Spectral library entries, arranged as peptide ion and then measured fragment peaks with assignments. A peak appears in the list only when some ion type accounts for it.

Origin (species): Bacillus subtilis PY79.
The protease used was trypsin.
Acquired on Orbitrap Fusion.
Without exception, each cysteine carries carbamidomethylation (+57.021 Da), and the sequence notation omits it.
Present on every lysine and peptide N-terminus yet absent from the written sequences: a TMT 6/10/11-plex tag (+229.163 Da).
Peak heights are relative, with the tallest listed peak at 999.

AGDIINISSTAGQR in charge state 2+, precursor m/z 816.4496
158.093 57 y1-NH3
175.119 216 y1
186.088 55 internal-GQ
228.135 83 internal-IN
230.171 543 whole tag
273.213 134 a1
301.208 116 b1
343.174 59 y3-NH3
358.230 53 b2
431.238 62 y4
473.257 999 b3
532.286 50 y5
558.347 52 a4
586.342 431 b4
619.318 50 y6
671.432 58 a5
699.426 298 b5
706.350 126 y7
785.474 53 a6
813.469 584 b6
819.435 78 y8
916.450 70 y9-NH3
926.553 114 b7
933.477 172 y9
1013.585 61 b8
1046.561 172 y10
1159.645 458 y11
1331.695 146 y13
Estimated probability: 99%

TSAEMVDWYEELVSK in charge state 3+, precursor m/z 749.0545
104.053 15 immonium M
136.076 141 immonium Y
159.092 290 immonium W
215.103 15 internal-VD
230.170 108 whole tag
241.082 30 internal-EE-H2O
259.093 36 internal-EE
265.119 39 internal-YE-CO
274.119 26 internal-DW-CO
293.114 67 internal-YE
302.114 40 internal-DW
331.218 20 b1
376.276 190 y1
418.251 19 b2
422.156 24 internal-YEE
463.309 482 y2
489.288 39 b3
562.378 289 y3
590.336 23 a4
618.331 259 b4
675.462 90 y4
804.505 69 y5
820.446 25 a6
848.440 200 b6
915.537 16 y6-H2O
933.548 60 y6
945.460 19 b7-H2O
963.468 999 b7
1096.610 16 y7
1121.553 68 a8
1149.548 194 b8
1312.611 28 b9
Estimated probability: 99%

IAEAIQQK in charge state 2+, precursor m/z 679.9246
230.171 999 whole tag
315.260 191 a1
343.256 178 b1
376.277 411 y1
414.293 108 b2
504.337 79 y2
515.342 48 a3
543.337 245 b3
614.374 265 b4
632.394 128 y3
727.460 102 b5
745.484 77 y4
816.519 61 y5
1016.600 48 y7
Estimated probability: 99%

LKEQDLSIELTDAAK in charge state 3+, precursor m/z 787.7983
230.170 311 whole tag
376.276 154 y1
447.314 133 y2
518.351 237 y3
633.379 132 y4
700.512 41 b2
734.426 166 y5
801.561 42 a3
829.562 74 b3
847.510 83 y6
957.615 56 b4
976.551 72 y7
1072.643 999 b5
1157.731 52 a6
1185.727 266 b6
1244.763 124 a7
1254.749 224 b7-H2O
1272.761 483 b7
1357.849 74 a8
1367.830 80 b8-H2O
1385.846 83 b8
1514.889 170 b9
2361.394 36 p
Estimated probability: 99%